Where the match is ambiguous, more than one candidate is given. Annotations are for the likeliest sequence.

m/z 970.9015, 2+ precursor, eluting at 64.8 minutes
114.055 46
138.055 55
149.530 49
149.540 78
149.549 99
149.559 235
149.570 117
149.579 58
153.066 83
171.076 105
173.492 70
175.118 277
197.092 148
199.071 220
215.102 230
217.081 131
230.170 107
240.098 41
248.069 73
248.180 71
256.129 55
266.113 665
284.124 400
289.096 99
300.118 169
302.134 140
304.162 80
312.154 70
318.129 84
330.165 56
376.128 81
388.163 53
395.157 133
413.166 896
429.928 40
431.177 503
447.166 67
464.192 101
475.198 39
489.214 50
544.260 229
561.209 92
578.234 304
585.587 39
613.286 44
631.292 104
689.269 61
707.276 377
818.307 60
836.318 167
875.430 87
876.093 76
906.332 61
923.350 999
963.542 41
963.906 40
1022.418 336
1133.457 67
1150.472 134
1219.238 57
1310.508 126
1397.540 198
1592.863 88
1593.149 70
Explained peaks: 175.12: y1 +R, 304.16: y2 +E, 464.19: y3 +C[Carbamidomethyl], 578.23: y4 +N, 707.28: y5 +E, 836.32: y6 +E, 923.35: y7 +S, 1022.42: y8 +V, 1150.47: y9 +Q, 1310.51: y10 +C[Carbamidomethyl], 1397.54: y11 +S, 114.06: b1 +[Acetyl]-A, 215.10: b2 +T, 302.13: b3 +S, 431.18: b4 +E, 544.26: b5 +L, 631.29: b6 +S, 447.17: y3-NH3, 561.21: y4-NH3, 689.27: y5-H2O, 818.31: y6-H2O, 906.33: y7-NH3, 1133.46: y9-NH3, 197.09: b2-H2O, 284.12: b3-H2O, 413.17: b4-H2O, 613.29: b6-H2O, 199.07: internal SE-H2O, 217.08: internal SE, 248.07: internal SC[Carbamidomethyl], 289.10: internal C[Carbamidomethyl]Q, 300.12: internal TSE-H2O, 312.15: internal SEL-H2O, 318.13: internal TSE, 330.17: internal SEL, 376.13: internal SC[Carbamidomethyl]Q, 388.16: internal C[Carbamidomethyl]QV, 475.20: internal SC[Carbamidomethyl]QV, 489.21: internal LSC[Carbamidomethyl]Q
Putative peptide: [Acetyl]-ATSELSC[Carbamidomethyl]QVSEENC[Carbamidomethyl]ER (confidence 99%)
Modifications: acetylation on the N-terminus, carbamidomethylation on C7 and carbamidomethylation on C14; Molecular formula: C74H121N23O34S2; Bond coverage: 15 of 15; Observed mass: 1939.788 Da; Residues the ladder does not order: none

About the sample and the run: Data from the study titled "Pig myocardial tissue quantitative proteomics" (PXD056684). Sampled organism(s): Sus scrofa domesticus. Sample details: strain: Large White; material: myocardial tissue. Enzyme used for proteolysis: trypsin. Instrument: Orbitrap Fusion, HCD.